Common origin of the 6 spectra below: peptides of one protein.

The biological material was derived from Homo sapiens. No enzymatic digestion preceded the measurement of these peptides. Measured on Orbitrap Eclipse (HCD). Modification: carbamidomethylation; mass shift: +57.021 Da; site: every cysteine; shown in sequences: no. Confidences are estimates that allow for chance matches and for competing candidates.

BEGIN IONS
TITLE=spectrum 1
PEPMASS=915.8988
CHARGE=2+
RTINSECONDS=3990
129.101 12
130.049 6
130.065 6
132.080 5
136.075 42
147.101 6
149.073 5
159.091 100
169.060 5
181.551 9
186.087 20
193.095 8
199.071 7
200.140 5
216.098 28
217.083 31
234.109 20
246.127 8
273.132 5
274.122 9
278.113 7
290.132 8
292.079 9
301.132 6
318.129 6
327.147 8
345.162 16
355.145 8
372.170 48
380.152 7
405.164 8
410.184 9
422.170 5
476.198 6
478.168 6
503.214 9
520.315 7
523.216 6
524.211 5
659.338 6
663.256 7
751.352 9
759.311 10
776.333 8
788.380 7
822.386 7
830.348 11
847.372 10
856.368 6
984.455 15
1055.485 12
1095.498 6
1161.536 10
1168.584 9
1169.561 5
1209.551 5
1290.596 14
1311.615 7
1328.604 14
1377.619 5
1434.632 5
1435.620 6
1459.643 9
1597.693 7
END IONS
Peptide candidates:
1. ANWMCLAKWESGYNT | 99%
Annotated peaks:
ion	m/z
Y immonium	136.075
W immonium	159.091
b2-NH3	169.060
b2	186.087
int(AK)	200.140
y2-H2O	216.098
y2-NH3	217.083
y2	234.109
int(CL-CO)	246.127
int(CL)	274.122
int(YN)	278.113
int(WM-CO)	290.132
int(MC)	292.079
int(NW)	301.132
int(WM)	318.129
int(CLA)	345.162
b3-NH3	355.145
b3	372.170
y3-NH3	380.152
int(MCL)	405.164
int(SGYN)	422.170
b4	503.214
y5-H2O	523.216
y5-NH3	524.211
b6-NH3	759.311
b6	776.333
b7-NH3	830.348
b7	847.372
b14(2+)	856.368
y8	984.455
y9	1055.485
b9	1161.536
y10	1168.584
b10	1290.596
y11	1328.604
b11	1377.619
b12	1434.632
y12	1459.643
b13	1597.693

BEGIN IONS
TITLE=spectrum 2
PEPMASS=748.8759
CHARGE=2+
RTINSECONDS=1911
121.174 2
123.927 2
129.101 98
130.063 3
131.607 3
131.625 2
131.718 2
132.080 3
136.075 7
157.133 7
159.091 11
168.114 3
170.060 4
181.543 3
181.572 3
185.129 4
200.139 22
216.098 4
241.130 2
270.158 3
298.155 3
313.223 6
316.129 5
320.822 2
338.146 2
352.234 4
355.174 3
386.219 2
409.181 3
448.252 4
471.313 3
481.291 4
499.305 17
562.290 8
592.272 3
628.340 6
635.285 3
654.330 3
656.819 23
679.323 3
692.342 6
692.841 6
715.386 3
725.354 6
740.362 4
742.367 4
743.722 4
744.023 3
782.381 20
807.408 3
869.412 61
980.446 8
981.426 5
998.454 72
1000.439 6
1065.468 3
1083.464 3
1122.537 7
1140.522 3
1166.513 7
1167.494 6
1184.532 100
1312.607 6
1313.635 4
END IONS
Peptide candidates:
1. LAKWESGYNTRAT | 99%
Annotated peaks:
ion	m/z
Y immonium	136.075
a2	157.133
W immonium	159.091
b2	185.129
int(AK)	200.139
int(NT)	216.098
b3	313.223
int(WE)	316.129
int(AKW)	386.219
y4	448.252
b4-H2O	481.291
b4	499.305
y5	562.290
b5	628.340
y11(2+)	656.819
y12(2+)	692.342
y12(2+) isotope	692.841
b6	715.386
y6	725.354
precursor-NH3(2+)	740.362
y7	782.381
y8	869.412
y9-H2O	980.446
y9-NH3	981.426
y9	998.454
y10-H2O	1166.513
y10-NH3	1167.494
y10	1184.532

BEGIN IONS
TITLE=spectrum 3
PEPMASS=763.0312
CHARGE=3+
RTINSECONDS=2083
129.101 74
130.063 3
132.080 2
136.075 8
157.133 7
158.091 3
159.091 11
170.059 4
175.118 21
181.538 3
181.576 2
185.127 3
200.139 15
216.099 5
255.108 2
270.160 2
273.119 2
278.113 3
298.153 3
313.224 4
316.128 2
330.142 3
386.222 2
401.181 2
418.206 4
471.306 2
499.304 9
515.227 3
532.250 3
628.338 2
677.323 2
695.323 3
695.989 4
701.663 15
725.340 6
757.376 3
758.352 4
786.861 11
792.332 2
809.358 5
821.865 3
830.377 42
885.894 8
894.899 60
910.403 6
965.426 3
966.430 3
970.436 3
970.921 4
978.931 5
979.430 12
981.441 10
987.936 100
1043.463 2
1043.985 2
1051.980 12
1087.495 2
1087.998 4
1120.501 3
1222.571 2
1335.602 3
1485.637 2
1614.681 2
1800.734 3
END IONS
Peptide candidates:
1. LAKWESGYNTRATNYNAGDR | 99%
Annotated peaks:
ion	m/z
Y immonium	136.075
a2	157.133
y1-NH3	158.091
W immonium	159.091
y1	175.118
b2	185.127
int(AK)	200.139
int(NT)	216.099
y2-NH3	273.119
int(YN)	278.113
b3	313.224
int(WE)	316.128
y3-NH3	330.142
int(AKW)	386.222
y4-NH3	401.181
y4	418.206
a4	471.306
b4	499.304
y5-NH3	515.227
y5	532.250
b5	628.338
y6	695.323
y18(3+)	701.663
y19(3+)	725.340
y13(2+)	758.352
y14(2+)	786.861
y7-NH3	792.332
y7	809.358
y15-NH3(2+)	821.865
y15(2+)	830.377
y16-H2O(2+)	885.894
y16(2+)	894.899
y8	910.403
y17-H2O(2+)	978.931
y17-NH3(2+)	979.430
y9	981.441
y17(2+)	987.936
y18-NH3(2+)	1043.463
y18(2+)	1051.980
y19(2+)	1087.495
y19(2+) isotope	1087.998
y10-NH3	1120.501
y12-NH3	1335.602

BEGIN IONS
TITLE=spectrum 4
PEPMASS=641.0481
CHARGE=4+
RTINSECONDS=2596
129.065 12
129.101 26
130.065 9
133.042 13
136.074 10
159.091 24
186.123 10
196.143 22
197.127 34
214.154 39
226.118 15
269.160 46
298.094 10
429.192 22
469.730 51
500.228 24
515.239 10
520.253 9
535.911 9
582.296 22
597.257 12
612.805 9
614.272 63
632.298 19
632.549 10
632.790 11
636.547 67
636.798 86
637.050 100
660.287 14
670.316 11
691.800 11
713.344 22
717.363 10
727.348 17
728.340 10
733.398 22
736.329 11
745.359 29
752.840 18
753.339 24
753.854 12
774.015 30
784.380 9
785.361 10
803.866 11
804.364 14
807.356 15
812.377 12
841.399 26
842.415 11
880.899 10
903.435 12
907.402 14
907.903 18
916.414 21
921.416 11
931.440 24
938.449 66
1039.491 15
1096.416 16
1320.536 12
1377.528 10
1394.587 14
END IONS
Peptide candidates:
1. QINSRYWCNDGKTPGAVNACHL | 99%
Annotated peaks:
ion	m/z
int(GA)	129.065
C(cam) immonium	133.042
Y immonium	136.074
W immonium	159.091
int(GK)	186.123
a2	214.154
int(PGA)	226.118
y2	269.160
int(CH)	298.094
y3	429.192
y9(2+)	469.730
y4	500.228
y10(2+)	520.253
b5-NH3	582.296
y12(2+)	612.805
y5	614.272
precursor-H2O(4+)	636.547
precursor-NH3(4+)	636.798
precursor-NH3(4+) isotope	637.050
b10-H2O(2+)	660.287
y13(2+)	670.316
y6	713.344
y14(2+)	727.348
b6-NH3	745.359
b12-H2O(2+)	752.840
b12-NH3(2+)	753.339
y20(3+)	774.015
y7	784.380
b13-NH3(2+)	803.866
b13-NH3(2+) isotope	804.364
y15(2+)	807.356
b13(2+)	812.377
y8	841.399
b15-NH3(2+)	880.899
b16-NH3(2+)	916.414
y9-NH3	921.416
b7-NH3	931.440
y9	938.449
y10	1039.491
b10-NH3	1320.536
b11	1394.587

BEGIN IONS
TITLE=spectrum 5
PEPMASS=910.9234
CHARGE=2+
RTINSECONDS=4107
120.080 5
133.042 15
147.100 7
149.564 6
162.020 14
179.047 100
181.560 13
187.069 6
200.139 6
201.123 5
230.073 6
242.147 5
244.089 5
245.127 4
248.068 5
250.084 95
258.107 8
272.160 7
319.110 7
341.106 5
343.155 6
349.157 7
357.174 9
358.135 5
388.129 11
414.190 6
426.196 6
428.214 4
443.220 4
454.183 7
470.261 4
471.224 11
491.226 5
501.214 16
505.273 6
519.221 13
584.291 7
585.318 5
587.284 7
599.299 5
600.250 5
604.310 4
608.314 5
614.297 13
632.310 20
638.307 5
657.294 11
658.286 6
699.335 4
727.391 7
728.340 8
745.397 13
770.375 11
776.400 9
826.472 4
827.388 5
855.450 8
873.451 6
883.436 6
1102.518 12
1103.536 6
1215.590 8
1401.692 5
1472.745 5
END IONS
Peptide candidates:
1. LSCSALLQDNIADAVAC | 99%
Annotated peaks:
ion	m/z
C(cam) immonium	133.042
y1	179.047
int(AD)	187.069
b2	201.123
int(LQ)	242.147
int(SC)	248.068
y2	250.084
int(ADA)	258.107
int(SAL)	272.160
y3	349.157
int(LQD)	357.174
int(QDN)	358.135
int(LLQD)	470.261
a5	491.226
b5-H2O	501.214
b5	519.221
a6	604.310
b6-H2O	614.297
b6	632.310
b7-H2O	727.391
b7	745.397
b8-H2O	855.450
b8	873.451
b10	1102.518
b11	1215.590
b13	1401.692

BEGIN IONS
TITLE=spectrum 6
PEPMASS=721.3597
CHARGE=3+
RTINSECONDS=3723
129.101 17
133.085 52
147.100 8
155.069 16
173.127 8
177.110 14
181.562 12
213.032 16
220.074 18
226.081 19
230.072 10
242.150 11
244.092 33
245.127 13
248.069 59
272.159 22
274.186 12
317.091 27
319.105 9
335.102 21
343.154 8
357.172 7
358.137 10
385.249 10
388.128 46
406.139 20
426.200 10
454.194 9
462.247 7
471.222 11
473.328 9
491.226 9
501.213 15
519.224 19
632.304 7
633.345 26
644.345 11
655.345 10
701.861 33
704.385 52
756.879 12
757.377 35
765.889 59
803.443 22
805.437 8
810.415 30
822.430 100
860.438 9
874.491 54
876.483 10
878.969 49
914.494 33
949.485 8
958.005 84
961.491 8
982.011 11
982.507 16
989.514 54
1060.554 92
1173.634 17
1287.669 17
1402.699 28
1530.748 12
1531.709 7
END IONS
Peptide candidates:
1. SCSALLQDNIADAVACAKRV | 99%
Annotated peaks:
ion	m/z
a2	220.074
int(LQ)	242.150
int(QD)	244.092
b2	248.069
int(SAL)	272.159
y2	274.186
b3-H2O	317.091
int(CSA)	319.105
b3	335.102
int(QDN)	358.137
y3-NH3	385.249
b4-H2O	388.128
b4	406.139
int(LQDN)	471.222
a5	491.226
b5-H2O	501.213
b5	519.224
b6	632.304
y5	633.345
y12(2+)	644.345
y13(2+)	701.861
y6	704.385
y14-H2O(2+)	756.879
y14-NH3(2+)	757.377
y14(2+)	765.889
y7	803.443
y15(2+)	822.430
y8	874.491
y16(2+)	878.969
y17(2+)	914.494
y18-NH3(2+)	949.485
y18(2+)	958.005
y9	989.514
y10	1060.554
y11	1173.634
y12	1287.669
y13	1402.699
y14	1530.748

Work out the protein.
Lysozyme C (LYZ, P61626).

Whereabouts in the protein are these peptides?
ANWMCLAKWESGYNT (44-58), LAKWESGYNTRAT (49-61), LAKWESGYNTRATNYNAGDR (49-68), QINSRYWCNDGKTPGAVNACHL (76-97), LSCSALLQDNIADAVAC (97-113), SCSALLQDNIADAVACAKRV (98-117).

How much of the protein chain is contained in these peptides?
Of the 148 residues in the protein, the peptides cover 67, or 45%.